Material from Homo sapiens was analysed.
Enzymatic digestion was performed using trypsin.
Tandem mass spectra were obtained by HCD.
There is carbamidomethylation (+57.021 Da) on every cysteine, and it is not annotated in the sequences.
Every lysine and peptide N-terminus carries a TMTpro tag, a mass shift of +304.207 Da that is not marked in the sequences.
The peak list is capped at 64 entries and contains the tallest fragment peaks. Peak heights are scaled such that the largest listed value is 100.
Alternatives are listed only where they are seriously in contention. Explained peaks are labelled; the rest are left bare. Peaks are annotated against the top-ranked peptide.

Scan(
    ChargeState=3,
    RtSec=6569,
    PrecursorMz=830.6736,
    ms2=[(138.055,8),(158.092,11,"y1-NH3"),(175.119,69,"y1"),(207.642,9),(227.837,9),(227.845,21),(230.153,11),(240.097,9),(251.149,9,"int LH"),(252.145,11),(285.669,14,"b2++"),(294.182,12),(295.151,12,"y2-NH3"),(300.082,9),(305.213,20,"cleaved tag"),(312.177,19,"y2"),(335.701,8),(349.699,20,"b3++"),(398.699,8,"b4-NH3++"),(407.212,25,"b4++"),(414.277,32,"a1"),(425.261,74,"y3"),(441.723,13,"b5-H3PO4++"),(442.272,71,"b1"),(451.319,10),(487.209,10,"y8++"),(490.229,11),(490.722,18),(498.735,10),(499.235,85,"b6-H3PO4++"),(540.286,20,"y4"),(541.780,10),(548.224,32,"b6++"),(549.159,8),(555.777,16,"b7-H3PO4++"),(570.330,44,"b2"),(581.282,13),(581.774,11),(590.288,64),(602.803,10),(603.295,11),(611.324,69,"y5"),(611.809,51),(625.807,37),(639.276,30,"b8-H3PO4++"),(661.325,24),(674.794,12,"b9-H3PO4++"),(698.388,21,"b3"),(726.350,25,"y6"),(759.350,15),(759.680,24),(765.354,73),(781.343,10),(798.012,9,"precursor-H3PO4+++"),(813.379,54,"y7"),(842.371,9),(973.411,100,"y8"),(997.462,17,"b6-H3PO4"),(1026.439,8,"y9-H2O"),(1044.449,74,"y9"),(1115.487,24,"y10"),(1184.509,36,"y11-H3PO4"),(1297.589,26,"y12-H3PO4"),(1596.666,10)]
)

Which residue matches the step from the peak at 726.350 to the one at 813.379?
Peak-to-peak difference 87.029; matches serine (S), residue mass 87.032.

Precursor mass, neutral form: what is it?
First m/z − 1.00728, then × 3: 2488.999 Da.

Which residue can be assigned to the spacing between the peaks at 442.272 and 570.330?
The gap is 128.058, which matches glutamine (Q), residue mass 128.059.

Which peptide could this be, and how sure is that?
HQQDS(ph)DLS(ph)AACSDADLHR
Posterior probability: 99%
Next best: none close

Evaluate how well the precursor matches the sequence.
Theoretical m/z 830.6741; mass error -0.6 ppm.

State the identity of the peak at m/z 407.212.
m/z 407.212 = b4++; the first 4 residues (HQQD), charge 2+.

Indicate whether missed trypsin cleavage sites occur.
There are none.

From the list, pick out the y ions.
y1, y2, y3, y4, y5, y6, y7, y8, y9 and y10.